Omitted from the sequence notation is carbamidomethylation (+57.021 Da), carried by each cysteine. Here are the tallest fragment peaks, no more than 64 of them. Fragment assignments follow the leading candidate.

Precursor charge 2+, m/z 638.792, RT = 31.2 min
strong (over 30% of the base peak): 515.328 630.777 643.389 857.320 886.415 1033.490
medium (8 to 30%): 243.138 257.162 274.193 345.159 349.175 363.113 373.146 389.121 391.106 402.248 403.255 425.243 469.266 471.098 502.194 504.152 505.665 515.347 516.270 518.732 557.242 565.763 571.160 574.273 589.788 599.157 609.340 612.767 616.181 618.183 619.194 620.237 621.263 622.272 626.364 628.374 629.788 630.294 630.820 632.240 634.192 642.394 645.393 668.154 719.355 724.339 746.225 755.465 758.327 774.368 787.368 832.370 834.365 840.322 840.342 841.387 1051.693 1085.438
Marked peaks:
ion	m/z
y2	274.193
y3	402.248
y4	515.328
y5	643.389
y6	886.415
y7	1033.490
y8++	574.273
b4	634.192
y2-NH3	257.162
y5-NH3	626.364
y8-NH3++	565.763
b3-H2O	373.146
b4-H2O	616.181
b6-H2O	857.320
b8-NH3	1085.438
precursor-H2O++	629.788
int FY(ph)-CO	363.113
int FY(ph)	391.106
precursor-H2O++ M+1	630.294
Top candidate: ENFY(ph)QLQVR
Confidence in the match: very strong, 99%
Other candidates: none close
Modifications: phosphorylation on Y4
Chemical formula: C54H82N15O19P
Monoisotopic mass: 1275.5649 Da
Intensity explained: 47%
Organism: Homo sapiens
Order not fixed by the main ion series: V8-R9

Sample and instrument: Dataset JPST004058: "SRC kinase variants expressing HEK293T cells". Sample organism: Homo sapiens. The sample: strain: HEK293T; material: cell lysate; extract: TiO2 phosphopeptide enrichment. enzyme=trypsin.